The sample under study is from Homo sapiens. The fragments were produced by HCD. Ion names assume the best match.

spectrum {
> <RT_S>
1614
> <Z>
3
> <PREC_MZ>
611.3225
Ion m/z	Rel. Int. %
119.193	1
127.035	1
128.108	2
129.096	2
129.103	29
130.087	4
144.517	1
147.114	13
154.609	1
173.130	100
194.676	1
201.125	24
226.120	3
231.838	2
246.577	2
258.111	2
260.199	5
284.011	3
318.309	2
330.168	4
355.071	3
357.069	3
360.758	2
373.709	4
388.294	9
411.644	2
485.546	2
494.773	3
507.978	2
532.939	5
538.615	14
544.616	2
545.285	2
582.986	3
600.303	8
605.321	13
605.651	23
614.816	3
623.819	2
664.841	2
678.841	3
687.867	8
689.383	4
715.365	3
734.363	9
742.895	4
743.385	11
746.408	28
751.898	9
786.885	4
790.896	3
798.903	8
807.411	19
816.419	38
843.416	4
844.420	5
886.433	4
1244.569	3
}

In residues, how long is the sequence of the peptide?
Residue count: 16.

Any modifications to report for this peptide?
Nope.

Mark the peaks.
ion	m/z
y1	147.11
y2	260.20
y3	388.29
y6	689.38
y7	746.41
y7^2	373.71
y9^2	494.77
y11^2	623.82
y12^2	687.87
y13^2	751.90
y14^2	816.42
y14^3	544.62
b2	201.13
b3	330.17
b6	715.37
b7	844.42
b14^2	786.89
b15^2	843.42
y1-H2O	129.10
y1-NH3	130.09
y11-H2O^2	614.82
y13-H2O^2	742.90
y13-NH3^2	743.39
y14-H2O^2	807.41
a2	173.13
precursor-H2O^3	605.32
precursor-NH3^3	605.65
EQ internal	258.11

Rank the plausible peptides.
SIEQKEENKGGEDKLK
Est. probability: 0.99